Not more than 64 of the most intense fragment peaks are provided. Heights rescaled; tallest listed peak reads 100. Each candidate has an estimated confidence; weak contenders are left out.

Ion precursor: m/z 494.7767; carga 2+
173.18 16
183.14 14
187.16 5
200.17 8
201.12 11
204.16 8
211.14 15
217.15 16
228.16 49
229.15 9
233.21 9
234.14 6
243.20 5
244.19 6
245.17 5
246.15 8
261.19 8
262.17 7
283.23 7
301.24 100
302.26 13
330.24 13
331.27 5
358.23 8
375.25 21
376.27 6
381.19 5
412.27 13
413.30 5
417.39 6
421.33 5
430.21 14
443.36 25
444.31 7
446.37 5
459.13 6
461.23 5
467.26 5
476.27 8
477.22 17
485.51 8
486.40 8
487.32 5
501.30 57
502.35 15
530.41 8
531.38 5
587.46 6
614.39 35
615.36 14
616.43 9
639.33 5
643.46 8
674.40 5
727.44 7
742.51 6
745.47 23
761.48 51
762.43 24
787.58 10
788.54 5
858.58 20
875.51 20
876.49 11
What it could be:
1. LNFIAEPGK - firm
PTMs: none
Calculated monoisotopic mass: 987.5389 Da
Mass error: -0.1 ppm
Matched intensity: 55%
Bonds covered: 7 of 8
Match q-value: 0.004
Neutral mass: 987.539 Da
Fragment assignments: y2-NH3 187.16, a2 200.17, y2 204.16, b2-NH3 211.14, b2 228.16, y3-H2O 283.23, y3 301.24, b3-NH3 358.23, b3 375.25, b3 13C 376.27, y4-H2O 412.27, y4 430.21, y5 501.30, y5 13C 502.35, y6 614.39, y6 13C 615.36, y7 761.48, y7 13C 762.43, y8 875.51, y8 13C 876.49

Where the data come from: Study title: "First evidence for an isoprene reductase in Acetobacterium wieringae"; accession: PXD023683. Experimental condition: organism: enrichment culture (Acetobacterium wieringae and Comamonas sp.); material: cells; medium: H2/bicarbonate minimal medium; treatment: no isoprene; time: 10 days. Peptides were produced with trypsin as the protease. Mass spectrometer Orbitrap Fusion Lumos, fragmentation HCD. Fragments were measured at unit resolution, so match them within 0.5 m/z.